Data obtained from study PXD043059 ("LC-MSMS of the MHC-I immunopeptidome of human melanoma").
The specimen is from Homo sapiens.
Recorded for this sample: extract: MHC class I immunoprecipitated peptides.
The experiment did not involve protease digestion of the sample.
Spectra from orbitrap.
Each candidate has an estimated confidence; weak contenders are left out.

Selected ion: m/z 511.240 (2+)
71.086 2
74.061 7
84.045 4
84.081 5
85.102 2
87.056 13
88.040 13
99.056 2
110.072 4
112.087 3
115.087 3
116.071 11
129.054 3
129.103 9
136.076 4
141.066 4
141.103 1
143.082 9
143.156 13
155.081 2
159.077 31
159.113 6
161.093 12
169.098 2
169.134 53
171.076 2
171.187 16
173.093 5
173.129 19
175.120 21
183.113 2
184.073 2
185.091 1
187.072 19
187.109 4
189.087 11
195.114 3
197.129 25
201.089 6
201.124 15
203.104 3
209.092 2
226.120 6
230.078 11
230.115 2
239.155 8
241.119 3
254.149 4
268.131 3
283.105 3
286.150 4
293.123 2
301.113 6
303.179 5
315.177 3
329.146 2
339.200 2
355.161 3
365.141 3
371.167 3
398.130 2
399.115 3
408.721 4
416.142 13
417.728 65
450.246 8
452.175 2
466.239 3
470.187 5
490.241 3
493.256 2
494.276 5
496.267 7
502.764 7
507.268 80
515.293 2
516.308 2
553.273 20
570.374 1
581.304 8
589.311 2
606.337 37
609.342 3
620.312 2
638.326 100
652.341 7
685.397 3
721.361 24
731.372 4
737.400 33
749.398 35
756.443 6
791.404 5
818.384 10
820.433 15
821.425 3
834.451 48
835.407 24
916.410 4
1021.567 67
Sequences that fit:
- DANDVGFQR	0.99
PTMs: none; Formula: C42H64N14O16; Explained intensity: 30%; Cleavages seen: 7 of 8; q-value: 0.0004; Protein: UDP-GalNAc:beta-1,3-N-acetylgalactosaminyltransferase 2 (B3GALNT2, Q8NCR0); Stretches of unproven order: D1-A2
Peak annotations: 84.05 [Q-NH3 immonium] | 87.06 [N immonium] | 88.04 [a1] | 112.09 [R-NH3 immonium] | 159.08 [a2] | 175.12 [y1] | 187.07 [b2] | 283.11 [b3-H2O] | 286.15 [y2-NH3] | 301.11 [b3] | 303.18 [y2] | 329.15 [internal-NDV] | 398.13 [b4-H2O] | 399.12 [b4-NH3] | 416.14 [b4] | 450.25 [y3] | 490.24 [y4-NH3] | 507.27 [y4] | 589.31 [y5-NH3] | 606.34 [y5] | 721.36 [y6] | 818.38 [y7-NH3] | 835.41 [y7]
Likely interfering peptide: STPVGSGVYR, 2+, precursor 511.77. Ions: 189.09 [b2] | 494.28 [y4] | 581.30 [y5] | 638.33 [y6] | 737.40 [y7] | 834.45 [y8]